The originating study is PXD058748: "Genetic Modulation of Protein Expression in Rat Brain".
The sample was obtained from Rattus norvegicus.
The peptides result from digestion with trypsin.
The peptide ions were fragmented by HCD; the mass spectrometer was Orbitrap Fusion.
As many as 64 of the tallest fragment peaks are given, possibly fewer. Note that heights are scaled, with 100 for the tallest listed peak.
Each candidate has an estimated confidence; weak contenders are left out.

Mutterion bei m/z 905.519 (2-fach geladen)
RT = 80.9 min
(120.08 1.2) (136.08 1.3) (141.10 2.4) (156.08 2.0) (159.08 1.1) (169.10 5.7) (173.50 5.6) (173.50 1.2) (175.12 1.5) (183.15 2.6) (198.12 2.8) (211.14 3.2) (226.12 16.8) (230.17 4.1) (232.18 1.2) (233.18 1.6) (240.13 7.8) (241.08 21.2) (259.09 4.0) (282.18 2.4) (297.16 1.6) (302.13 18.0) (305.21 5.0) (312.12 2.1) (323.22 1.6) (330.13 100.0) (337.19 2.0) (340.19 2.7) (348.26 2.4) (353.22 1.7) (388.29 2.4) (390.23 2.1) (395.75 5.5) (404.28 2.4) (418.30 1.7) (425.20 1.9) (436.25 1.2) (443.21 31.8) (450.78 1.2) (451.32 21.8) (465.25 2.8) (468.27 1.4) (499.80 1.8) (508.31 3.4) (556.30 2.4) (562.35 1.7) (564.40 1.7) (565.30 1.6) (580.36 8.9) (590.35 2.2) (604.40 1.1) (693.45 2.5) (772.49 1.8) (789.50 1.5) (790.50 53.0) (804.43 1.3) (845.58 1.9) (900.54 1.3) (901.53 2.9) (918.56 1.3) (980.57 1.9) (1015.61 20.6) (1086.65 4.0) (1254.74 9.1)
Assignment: [Acetyl]-TDALLPAAPQPLEK[TMTpro] (confident)
Theoretical neutral mass: 1809.0209 Da
Share of listed intensity explained: 86%
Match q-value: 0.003
Neutral mass: 1809.023 Da
Residues the ladder does not order: T1-D2, P6-A7
Peak identities:
| m/z | ion |
|---|---|
| 330.13 | b3 |
| 790.50 | y4 |
| 443.21 | b4 |
| 451.32 | y1 |
| 241.08 | b2-H2O |
| 1015.61 | y6 |
| 302.13 | a3 |
| 226.12 | int. PQ |
| 1254.74 | y9 |
| 580.36 | y2 |
| 240.13 | int. PAA |
| 169.10 | int. PA |
| 305.21 | cleaved tag |
| 259.09 | b2 |
| 1086.65 | y7 |
| 211.14 | int. LP |
| 901.53 | y5-NH3 |
| 465.25 | int. PAAPQ |
| 198.12 | int. PQ-CO |
| 340.19 | int. PLE |
| 183.15 | int. LP-CO |
| 693.45 | y3 |
| 556.30 | b5 |
| 141.10 | int. PA-CO |
| 282.18 | int. LPA |
| 312.12 | b3-H2O |
| 337.19 | int. PAAP |
| 425.20 | b4-H2O |
| 772.49 | y4-H2O |
| 353.22 | int. LPAA |
| 562.35 | y2-H2O |
| 297.16 | int. APQ |
| 565.30 | int. PQPLE |
| 900.54 | y5-H2O |
| 918.56 | y5 |
| 436.25 | int. PQPL |